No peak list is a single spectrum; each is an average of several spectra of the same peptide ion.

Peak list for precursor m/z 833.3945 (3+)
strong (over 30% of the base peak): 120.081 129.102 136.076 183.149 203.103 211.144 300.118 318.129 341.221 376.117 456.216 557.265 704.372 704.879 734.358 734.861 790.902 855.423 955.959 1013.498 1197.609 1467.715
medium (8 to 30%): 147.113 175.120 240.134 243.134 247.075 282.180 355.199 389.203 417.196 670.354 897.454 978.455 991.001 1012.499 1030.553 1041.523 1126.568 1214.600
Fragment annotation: b3 376.117; imm Y 136.076; y16^2+ 955.959; imm F 120.081; b2 247.075; y19^2+ 1126.568; y11 1214.600; y17^2+ 1012.499; y1 175.120
Call: MDEVIYEEFKGTGNMELHLSR
Confidence: fairly confident, 90%
Mods: none; Elemental formula: C108H168N28O36S2; Intensity explained: 18%; Cleavages seen: 6 of 20; Protein: Transcription termination factor Rho (rho, P0AG30); Residues: 327-347; Protein's organism: Escherichia coli; Residues whose order the peaks leave open: M1-D2, Y6-K10, G11-S20

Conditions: The sample comes from Escherichia coli. The spectra were recorded with HCD fragmentation.